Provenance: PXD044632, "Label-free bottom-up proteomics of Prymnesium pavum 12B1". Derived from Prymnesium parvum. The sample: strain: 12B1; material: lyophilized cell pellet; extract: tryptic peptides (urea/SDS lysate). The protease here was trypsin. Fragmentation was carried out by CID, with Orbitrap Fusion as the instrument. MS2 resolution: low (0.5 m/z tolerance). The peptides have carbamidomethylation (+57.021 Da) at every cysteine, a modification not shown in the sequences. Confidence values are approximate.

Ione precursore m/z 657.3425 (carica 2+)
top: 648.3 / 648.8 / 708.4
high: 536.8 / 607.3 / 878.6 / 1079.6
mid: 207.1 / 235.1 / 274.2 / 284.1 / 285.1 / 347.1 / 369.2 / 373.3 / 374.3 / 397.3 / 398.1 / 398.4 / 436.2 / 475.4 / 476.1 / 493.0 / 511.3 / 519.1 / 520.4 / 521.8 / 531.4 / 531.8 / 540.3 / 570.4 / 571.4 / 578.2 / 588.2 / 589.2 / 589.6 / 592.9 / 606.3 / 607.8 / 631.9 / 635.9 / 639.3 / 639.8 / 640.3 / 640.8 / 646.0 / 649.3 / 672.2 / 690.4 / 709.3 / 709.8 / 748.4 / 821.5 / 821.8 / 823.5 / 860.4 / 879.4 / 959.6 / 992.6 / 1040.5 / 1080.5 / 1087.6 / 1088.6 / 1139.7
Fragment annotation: 708.4 [y6], 648.3 [parent-H2O++], 1079.6 [y10], 607.3 [y5], 878.6 [y8], 606.3 [b6], 709.3 [y6 13C], 821.5 [y7], 1080.5 [y10 13C], 373.3 [y3], 520.4 [y4], 235.1 [b2], 476.1 [b5-NH3], 588.2 [b6-H2O], 992.6 [y9], 207.1 [a2], 540.3 [y10++], 436.2 [b4], 690.4 [y6-H2O or b7-NH3], 475.4 [b5-H2O], 274.2 [y2], 1040.5 [b10], 879.4 [y8 13C], 578.2 [a6], 1139.7 [b11]
Leading candidate: YASNGITSFVVR (0.99)
Modifications: none | Calculated mass: 1312.6776 Da | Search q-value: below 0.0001 | Organism: Prymnesium parvum